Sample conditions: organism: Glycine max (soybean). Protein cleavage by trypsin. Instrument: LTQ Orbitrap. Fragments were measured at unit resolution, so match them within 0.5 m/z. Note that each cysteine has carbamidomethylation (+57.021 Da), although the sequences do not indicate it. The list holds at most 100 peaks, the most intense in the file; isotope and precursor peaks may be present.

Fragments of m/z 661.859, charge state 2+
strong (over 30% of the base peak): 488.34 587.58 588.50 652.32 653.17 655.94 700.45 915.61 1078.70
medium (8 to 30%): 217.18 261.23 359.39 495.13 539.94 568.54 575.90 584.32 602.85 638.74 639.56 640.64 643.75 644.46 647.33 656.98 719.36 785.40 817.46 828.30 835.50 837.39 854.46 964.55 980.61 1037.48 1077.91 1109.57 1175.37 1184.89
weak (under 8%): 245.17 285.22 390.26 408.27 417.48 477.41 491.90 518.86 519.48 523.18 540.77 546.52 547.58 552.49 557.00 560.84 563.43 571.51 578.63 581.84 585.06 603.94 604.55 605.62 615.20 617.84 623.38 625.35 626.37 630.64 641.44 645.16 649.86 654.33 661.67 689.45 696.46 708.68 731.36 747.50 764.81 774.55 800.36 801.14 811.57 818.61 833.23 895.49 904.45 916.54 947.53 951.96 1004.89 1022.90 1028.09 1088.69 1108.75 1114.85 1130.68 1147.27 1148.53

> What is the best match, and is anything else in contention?
FPYSQLVEIAR, 99%

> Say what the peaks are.
653.17 = precursor-H2O++; 588.50 = y10++; 1078.70 = y9+; 915.61 = y8+; 587.58 = y5+; 488.34 = y4+; 700.45 = y6+; 359.39 = y3+; 835.50 = b7+; 495.13 = b4+; 817.46 = b7-H2O+; 217.18 = a2+; 719.36 = b6-NH3+; 964.55 = b8+; 539.94 = y9++; 623.38 = b5+; 245.17 = b2+; 811.57 = y7-NH3+; 408.27 = b3+; 1130.68 = b10-H2O+; 390.26 = b3-H2O+; 916.54 = y8+ iso1; 477.41 = b4-H2O+; 1148.53 = b10+; 947.53 = b8-NH3+